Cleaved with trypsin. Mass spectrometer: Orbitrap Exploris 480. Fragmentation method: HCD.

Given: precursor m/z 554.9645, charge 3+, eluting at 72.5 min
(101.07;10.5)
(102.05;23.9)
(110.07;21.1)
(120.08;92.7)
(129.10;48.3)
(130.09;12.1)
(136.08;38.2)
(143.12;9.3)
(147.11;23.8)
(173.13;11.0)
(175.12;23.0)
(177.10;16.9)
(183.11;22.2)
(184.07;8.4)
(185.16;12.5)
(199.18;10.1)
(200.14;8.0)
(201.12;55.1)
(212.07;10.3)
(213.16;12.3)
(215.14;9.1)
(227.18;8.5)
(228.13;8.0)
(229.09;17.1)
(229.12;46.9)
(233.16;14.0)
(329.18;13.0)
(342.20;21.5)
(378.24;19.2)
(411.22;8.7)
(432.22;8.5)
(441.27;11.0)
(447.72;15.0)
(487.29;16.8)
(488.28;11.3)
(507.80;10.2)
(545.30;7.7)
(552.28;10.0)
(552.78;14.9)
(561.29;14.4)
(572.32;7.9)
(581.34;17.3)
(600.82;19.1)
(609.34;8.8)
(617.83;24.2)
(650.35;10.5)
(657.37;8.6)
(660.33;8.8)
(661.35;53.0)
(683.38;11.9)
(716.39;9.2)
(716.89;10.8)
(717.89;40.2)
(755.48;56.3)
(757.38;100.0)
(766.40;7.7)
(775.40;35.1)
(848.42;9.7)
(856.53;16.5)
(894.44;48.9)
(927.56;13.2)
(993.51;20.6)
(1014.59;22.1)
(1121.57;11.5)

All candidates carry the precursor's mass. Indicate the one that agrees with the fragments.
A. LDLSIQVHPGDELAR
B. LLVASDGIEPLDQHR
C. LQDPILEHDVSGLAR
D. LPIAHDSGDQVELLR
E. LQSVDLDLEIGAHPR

Option A.

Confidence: high
Peak annotations:
- 101.07: Q immonium
- 102.05: E immonium
- 110.07: H immonium
- 175.12: y1
- 200.14: int QV-28
- 201.12: a2
- 228.13: int QV
- 229.12: b2
- 329.18: int SIQ
- 342.20: b3
- 411.22: b4-18
- 447.72: y8^2+
- 488.28: y4
- 552.28: y10-18^2+
- 552.78: y10-17^2+
- 561.29: y10^2+
- 617.83: y11^2+
- 660.33: y6
- 661.35: y12^2+
- 717.89: y13^2+
- 757.38: y7
- 766.40: y14-18^2+
- 775.40: y14^2+
- 894.44: y8
- 993.51: y9
- 1121.57: y10
Likely also present: NNAGFFSATPELLKR [z=3] - b2 229.09, y6 755.48, y7 856.53, y8 927.56, y9 1014.59